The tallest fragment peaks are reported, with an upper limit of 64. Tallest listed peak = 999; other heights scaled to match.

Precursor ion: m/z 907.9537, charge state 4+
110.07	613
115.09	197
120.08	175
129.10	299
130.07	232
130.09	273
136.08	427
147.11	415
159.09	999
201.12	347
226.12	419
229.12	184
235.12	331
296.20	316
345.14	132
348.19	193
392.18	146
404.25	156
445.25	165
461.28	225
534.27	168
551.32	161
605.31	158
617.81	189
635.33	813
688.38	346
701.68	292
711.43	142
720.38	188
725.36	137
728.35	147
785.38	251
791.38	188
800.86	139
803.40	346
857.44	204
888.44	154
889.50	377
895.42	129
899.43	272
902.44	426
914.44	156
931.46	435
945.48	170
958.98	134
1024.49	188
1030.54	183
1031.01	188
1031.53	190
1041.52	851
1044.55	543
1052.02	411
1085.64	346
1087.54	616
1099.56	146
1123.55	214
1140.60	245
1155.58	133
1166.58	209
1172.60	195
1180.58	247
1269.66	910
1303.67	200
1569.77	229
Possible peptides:
1. ISLFLHNSEVYHEPHIADAWPQLQDHFSAVK (99%)
Mods: none | Formula: C168H242N44O47 | Matched intensity: 70% | Bonds covered: 18 of 30 | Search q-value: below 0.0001 | Precursor neutral mass: 3627.786 Da
Annotated peaks: 159.09 -> Imm-W, 1269.66 -> y_11, 635.33 -> y_11(2+), 1087.54 -> b_19(2+), 110.07 -> Imm-H, 1044.55 -> y_9, 931.46 -> y_8, 136.08 -> Imm-Y, 902.44 -> b_15(2+), 226.12 -> PQ internal, 147.11 -> y_1, 1052.02 -> b_18(2+), 201.12 -> b_2, 803.40 -> y_7, 688.38 -> y_6, 235.12 -> PH internal, 296.20 -> b_3-H2O, 129.10 -> y_1-H2O, 701.68 -> b_18(3+), 130.09 -> y_1-NH3, 785.38 -> b_13(2+), 1180.58 -> b_20(2+), 1140.60 -> b_10, 1569.77 -> b_13, 461.28 -> b_4, 1303.67 -> b_11, 1172.60 -> y_10, 348.19 -> SLF internal, 229.12 -> EV internal, 120.08 -> Imm-F, 534.27 -> PHIAD internal, 551.32 -> y_5, 605.31 -> PHIADA internal, 404.25 -> y_4, 914.44 -> y_8-NH3, 392.18 -> EVY internal, 725.36 -> b_19(3+), 958.98 -> b_16(2+), 1155.58 -> y_10-NH3

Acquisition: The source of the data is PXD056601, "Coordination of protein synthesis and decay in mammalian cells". Sample origin: Mus musculus. The digestion used trypsin. Setup: Orbitrap Exploris 480, HCD.